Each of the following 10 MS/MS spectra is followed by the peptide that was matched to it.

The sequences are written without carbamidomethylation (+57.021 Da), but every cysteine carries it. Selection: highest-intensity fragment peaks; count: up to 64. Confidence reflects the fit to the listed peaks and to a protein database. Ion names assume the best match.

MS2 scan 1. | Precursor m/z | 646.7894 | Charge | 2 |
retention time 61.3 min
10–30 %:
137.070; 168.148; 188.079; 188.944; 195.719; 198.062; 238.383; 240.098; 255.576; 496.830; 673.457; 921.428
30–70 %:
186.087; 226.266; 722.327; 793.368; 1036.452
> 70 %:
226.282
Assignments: {"722.33": "y(6)", "793.37": "y(7)", "921.43": "y(8)", "1036.45": "y(9)", "186.09": "b(2)", "240.10": "b(3)-NH3"}
Proposed sequence: NAADQAAVDMMR - fairly confident, 90%

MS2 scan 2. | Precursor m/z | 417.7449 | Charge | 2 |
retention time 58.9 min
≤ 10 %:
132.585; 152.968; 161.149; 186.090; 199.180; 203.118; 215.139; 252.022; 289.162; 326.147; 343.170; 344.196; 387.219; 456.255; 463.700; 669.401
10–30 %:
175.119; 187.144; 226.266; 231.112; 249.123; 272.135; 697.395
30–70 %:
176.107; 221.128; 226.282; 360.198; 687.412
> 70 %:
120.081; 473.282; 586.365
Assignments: {"175.12": "y(1)", "289.16": "y(2)", "360.20": "y(3)", "473.28": "y(4)", "586.37": "y(5)", "687.41": "y(6)", "249.12": "b(2)", "272.14": "y(2)-NH3", "343.17": "y(3)-NH3", "456.26": "y(4)-NH3", "669.40": "y(6)-H2O", "231.11": "b(2)-H2O", "344.20": "b(3)-H2O", "221.13": "a(2)", "187.14": "int TL-CO", "215.14": "int TL", "120.08": "imm(F)"}
Proposed sequence: FTLLANR - confident, 99%

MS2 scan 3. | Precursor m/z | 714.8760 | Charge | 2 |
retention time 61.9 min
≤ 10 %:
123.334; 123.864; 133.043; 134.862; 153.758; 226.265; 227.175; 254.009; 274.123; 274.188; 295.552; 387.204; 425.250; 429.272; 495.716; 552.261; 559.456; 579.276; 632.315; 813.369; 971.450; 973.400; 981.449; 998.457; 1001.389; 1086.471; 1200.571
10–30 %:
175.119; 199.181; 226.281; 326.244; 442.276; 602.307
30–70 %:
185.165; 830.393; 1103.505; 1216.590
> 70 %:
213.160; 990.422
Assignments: {"175.12": "y(1)", "274.19": "y(2)", "442.28": "y(4)", "602.31": "y(5)", "830.39": "y(7)", "990.42": "y(8)", "495.72": "y(8)++", "1103.51": "y(9)", "552.26": "y(9)++", "1216.59": "y(10)", "213.16": "b(2)", "326.24": "b(3)", "425.25": "y(4)-NH3", "813.37": "y(7)-NH3", "973.40": "y(8)-NH3", "1086.47": "y(9)-NH3", "185.17": "a(2)", "199.18": "int II-CO", "227.18": "int II", "274.12": "int IC", "387.20": "int IIC", "133.04": "imm(C(cam))"}
Proposed sequence: LVIICNNCPAVR - confident, 99%

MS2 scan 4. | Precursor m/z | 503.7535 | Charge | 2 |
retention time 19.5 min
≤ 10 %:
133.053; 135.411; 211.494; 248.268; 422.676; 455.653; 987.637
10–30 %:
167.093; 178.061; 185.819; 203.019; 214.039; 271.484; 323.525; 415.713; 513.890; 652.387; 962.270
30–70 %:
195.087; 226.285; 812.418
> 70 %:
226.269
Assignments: {"652.39": "y(6)", "812.42": "y(7)", "195.09": "b(2)", "167.09": "a(2)"}
Proposed sequence: GHCGIAHVR - fairly confident, 90%

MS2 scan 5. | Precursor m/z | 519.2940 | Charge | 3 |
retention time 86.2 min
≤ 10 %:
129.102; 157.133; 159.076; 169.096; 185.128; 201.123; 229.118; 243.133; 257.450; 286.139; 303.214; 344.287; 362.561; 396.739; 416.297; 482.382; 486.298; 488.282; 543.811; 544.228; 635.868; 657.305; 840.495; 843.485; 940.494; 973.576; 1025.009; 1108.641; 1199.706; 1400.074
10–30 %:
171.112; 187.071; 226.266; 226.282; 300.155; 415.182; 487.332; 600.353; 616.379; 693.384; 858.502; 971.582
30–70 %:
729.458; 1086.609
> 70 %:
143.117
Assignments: {"303.21": "y(2)", "416.30": "y(3)", "487.33": "y(4)", "616.38": "y(5)", "729.46": "y(6)", "858.50": "y(7)", "971.58": "y(8)", "486.30": "y(8)++", "1086.61": "y(9)", "543.81": "y(9)++", "1199.71": "y(10)", "600.35": "y(10)++", "635.87": "y(11)++", "693.38": "y(12)++", "171.11": "b(2)", "286.14": "b(3)", "940.49": "b(9)", "129.10": "y(1)-H2O", "840.50": "y(7)-H2O", "143.12": "a(2)", "157.13": "int AL-CO", "159.08": "int DA-CO", "185.13": "int AL", "187.07": "int DA", "201.12": "int LD-CO", "229.12": "int LD", "243.13": "int LE", "300.16": "int DAL", "415.18": "int DALD"}
Proposed sequence: AVDALDLELEALRK - confident, 99%

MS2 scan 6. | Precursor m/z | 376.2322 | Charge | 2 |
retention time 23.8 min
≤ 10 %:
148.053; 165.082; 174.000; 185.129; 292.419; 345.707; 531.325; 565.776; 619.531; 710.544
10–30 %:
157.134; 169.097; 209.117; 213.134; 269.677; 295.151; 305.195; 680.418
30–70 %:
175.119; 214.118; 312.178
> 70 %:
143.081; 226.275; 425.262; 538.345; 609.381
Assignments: {"175.12": "y(1)", "312.18": "y(2)", "425.26": "y(3)", "538.35": "y(4)", "269.68": "y(4)++", "609.38": "y(5)", "305.20": "y(5)++", "680.42": "y(6)", "143.08": "b(2)", "214.12": "b(3)", "295.15": "y(2)-NH3", "157.13": "int AL-CO", "185.13": "int AL"}
Proposed sequence: AAALIHR - confident, 99%

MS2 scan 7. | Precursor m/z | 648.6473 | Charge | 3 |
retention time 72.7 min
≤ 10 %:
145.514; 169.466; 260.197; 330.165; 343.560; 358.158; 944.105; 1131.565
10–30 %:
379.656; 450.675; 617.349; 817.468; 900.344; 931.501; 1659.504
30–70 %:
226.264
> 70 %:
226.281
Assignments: {"260.20": "y(2)", "617.35": "y(5)", "817.47": "y(7)", "931.50": "y(8)", "900.34": "b(7)", "450.68": "b(7)++", "330.17": "int SLE", "358.16": "int EEV"}
Proposed sequence: NM(+15.99)CHQVNINSLEEVIK - fairly confident, 90%

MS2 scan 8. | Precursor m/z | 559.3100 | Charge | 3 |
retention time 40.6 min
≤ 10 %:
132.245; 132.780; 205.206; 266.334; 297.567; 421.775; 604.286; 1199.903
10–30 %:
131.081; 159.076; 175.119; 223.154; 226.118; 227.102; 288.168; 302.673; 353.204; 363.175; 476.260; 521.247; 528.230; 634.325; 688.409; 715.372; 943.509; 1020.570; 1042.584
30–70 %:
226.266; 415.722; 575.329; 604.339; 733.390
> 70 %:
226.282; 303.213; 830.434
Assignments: {"175.12": "y(1)", "303.21": "y(2)", "604.34": "y(5)", "302.67": "y(5)++", "830.43": "y(7)", "415.72": "y(7)++", "943.51": "y(8)", "1042.58": "y(9)", "159.08": "b(2)", "521.25": "b(5)", "634.33": "b(6)", "733.39": "b(7)", "715.37": "y(6)-H2O", "131.08": "a(2)", "226.12": "int PQ", "227.10": "int PE", "363.18": "int PQH", "476.26": "int PQHI", "528.23": "int PESVD", "575.33": "int PQHIV", "688.41": "int PQHIVL"}
Proposed sequence: ASPQHIVLPESVDKR - confident, 99%

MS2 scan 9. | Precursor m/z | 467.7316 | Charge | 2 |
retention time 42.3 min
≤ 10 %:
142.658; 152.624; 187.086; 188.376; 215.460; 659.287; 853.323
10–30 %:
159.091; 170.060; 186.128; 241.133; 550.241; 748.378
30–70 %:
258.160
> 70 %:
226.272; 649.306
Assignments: {"550.24": "y(5)", "649.31": "y(6)", "748.38": "y(7)", "258.16": "a(2)", "159.09": "imm(W)"}
Proposed sequence: WVVASCGR - fairly confident, 90%

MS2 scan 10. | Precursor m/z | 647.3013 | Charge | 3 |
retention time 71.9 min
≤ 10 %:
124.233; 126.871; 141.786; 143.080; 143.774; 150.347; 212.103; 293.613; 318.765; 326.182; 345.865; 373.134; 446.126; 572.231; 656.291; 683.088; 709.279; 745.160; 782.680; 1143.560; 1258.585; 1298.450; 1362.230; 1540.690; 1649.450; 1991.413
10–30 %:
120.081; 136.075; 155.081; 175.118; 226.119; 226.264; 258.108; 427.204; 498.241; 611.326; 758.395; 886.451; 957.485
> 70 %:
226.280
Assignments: {"175.12": "y(1)", "427.20": "y(3)", "498.24": "y(4)", "611.33": "y(5)", "758.40": "y(6)", "886.45": "y(7)", "957.49": "y(8)", "1143.56": "y(10)", "1258.59": "y(11)", "226.12": "b(3)", "212.10": "int GPG", "258.11": "int AAD", "373.13": "int ADAD", "120.08": "imm(F)"}
Proposed sequence: AGPGAAADADDAAQFLAHDR - confident, 99%

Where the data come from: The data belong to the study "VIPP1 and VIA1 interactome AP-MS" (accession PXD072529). The study covers Synechocystis sp. PCC 6803 and Chlamydomonas reinhardtii. Conditions of this sample: extract: co-immunoprecipitation eluate, in-gel trypsin digest. Protein digestion was performed with trypsin. Fragmentation mode: HCD.